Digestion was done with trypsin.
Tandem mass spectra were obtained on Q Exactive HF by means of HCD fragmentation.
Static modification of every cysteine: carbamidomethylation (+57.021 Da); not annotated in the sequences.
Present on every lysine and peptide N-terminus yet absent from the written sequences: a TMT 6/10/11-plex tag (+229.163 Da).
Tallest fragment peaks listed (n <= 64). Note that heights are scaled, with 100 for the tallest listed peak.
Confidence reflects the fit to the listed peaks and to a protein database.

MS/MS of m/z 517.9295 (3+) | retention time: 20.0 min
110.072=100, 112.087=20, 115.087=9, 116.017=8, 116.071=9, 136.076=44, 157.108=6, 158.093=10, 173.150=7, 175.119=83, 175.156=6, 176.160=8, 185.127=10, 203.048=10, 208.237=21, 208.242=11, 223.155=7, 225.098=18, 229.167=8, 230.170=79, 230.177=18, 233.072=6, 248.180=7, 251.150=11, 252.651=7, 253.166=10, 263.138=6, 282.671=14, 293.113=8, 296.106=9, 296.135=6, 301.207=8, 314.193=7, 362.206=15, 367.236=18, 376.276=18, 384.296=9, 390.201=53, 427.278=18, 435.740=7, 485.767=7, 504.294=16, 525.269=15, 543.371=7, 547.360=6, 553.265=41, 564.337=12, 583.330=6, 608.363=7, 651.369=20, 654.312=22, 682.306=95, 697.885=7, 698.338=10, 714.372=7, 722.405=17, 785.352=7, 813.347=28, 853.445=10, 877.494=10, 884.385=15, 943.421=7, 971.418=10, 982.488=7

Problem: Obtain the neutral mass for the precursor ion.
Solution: Result 1550.767 Da; calc: (m/z − 1.00728) × 3.

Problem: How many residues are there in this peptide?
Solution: Residue count: 10.

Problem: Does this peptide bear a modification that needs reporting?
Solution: No, none.

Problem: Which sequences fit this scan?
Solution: CYEMASHLRR, 0.99

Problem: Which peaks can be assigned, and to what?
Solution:
175.119 → y1
435.740 → y7 2+
390.201 → b1
553.265 → b2
682.306 → b3
813.347 → b4
884.385 → b5
971.418 → b6
157.108 → y1-H2O
158.093 → y1-NH3
314.193 → y2-NH3
427.278 → y3-NH3
564.337 → y4-NH3
282.671 → y4-NH3 2+
651.369 → y5-NH3
722.405 → y6-NH3
853.445 → y7-NH3
982.488 → y8-NH3
362.206 → a1
525.269 → a2
654.312 → a3
785.352 → a4
943.421 → a6
223.155 → HL-CO internal
225.098 → SH internal
251.150 → HL internal
293.113 → YE internal
296.135 → ASH internal
110.072 → immonium H
112.087 → immonium R-NH3
136.076 → immonium Y
230.170 → intact tag

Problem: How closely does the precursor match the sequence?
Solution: The calculated m/z is 517.9289, so the error is +1.1 ppm.